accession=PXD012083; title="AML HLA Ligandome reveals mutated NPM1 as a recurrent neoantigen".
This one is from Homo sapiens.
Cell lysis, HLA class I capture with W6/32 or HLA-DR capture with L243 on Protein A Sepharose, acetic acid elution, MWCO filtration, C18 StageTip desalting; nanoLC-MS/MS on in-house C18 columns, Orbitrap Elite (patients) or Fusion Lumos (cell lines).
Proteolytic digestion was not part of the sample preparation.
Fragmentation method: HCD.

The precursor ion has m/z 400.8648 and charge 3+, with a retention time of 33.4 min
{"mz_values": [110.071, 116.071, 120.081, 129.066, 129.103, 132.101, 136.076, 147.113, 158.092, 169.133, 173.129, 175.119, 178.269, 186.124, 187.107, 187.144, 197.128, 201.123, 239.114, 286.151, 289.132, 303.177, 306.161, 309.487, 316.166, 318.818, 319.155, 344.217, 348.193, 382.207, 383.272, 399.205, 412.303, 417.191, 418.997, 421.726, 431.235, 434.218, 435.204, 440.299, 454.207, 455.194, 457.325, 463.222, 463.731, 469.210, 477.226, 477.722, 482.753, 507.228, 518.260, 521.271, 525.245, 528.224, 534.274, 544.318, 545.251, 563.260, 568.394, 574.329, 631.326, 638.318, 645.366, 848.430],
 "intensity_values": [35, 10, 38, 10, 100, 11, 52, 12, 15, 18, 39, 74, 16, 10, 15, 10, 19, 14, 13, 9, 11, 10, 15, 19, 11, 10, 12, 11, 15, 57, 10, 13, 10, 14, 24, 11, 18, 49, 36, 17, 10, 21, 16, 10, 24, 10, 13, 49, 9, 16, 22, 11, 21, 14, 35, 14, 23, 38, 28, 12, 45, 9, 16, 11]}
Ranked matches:
#1 NTHTALEQMR, probability 99%
Mods: none
Calculated mass: 1199.5717 Da
Intensity explained: 25%
Bond coverage: 7 of 9
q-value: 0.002
Taxon: Homo sapiens
Precursor neutral mass: 1199.573 Da
Marked peaks:
175.119 → y1
434.218 → y3
563.260 → y4
110.071 → imm H
545.251 → y4-18
525.245 → b5
507.228 → b5-18
306.161 → y2
158.092 → y1-17
417.191 → y3-17
848.430 → y7
289.132 → y2-17
454.207 → b4
638.318 → b6
Likely also present: RILGKPVMER/3 at m/z 400.24, with y3 435.204, b4 440.299, y4 534.274, b5 568.394, y5 631.326